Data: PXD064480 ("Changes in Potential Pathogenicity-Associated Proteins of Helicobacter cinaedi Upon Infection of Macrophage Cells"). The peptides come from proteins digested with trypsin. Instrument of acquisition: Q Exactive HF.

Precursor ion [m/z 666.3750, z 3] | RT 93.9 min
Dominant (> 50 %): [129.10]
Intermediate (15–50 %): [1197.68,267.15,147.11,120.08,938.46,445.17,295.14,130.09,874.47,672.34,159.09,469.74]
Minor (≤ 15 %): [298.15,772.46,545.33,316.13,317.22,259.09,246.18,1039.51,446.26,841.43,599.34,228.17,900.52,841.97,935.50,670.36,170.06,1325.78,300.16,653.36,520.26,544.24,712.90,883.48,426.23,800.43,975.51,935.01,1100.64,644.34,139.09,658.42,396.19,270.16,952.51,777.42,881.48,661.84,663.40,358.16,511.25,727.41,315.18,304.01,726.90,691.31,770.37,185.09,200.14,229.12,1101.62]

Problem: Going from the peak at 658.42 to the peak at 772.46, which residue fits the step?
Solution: With a residue mass of 114.04, asparagine (N) matches the gap of 114.04.

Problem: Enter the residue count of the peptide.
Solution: Length: 17 residues.

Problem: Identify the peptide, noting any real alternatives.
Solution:
- KWEEVKPSLQNIVEAVK (0.99)

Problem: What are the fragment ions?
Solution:
- y1-H2O, 129.10
- y1-NH3, 130.09
- y1, 147.11
- imm. W, 159.09
- y2-H2O, 228.17
- y2, 246.18
- b2-NH3, 298.15
- int VEA, 300.16
- b2, 315.18
- y3, 317.22
- int EEV, 358.16
- int WEE, 445.17
- y4, 446.26
- int WEEV, 544.24
- y5, 545.33
- y11^2, 599.34
- a5, 644.34
- int PSLQNI, 653.36
- y6, 658.42
- b11-NH3^2, 661.84
- y12^2, 663.40
- b11^2, 670.36
- b5, 672.34
- b12^2, 726.90
- b12^2 M+1, 727.41
- y7, 772.46
- b6, 800.43
- y15^2, 841.97
- y8-NH3, 883.48
- y8, 900.52
- y16^2, 935.01
- y10, 1100.64
- y11, 1197.68
- y12, 1325.78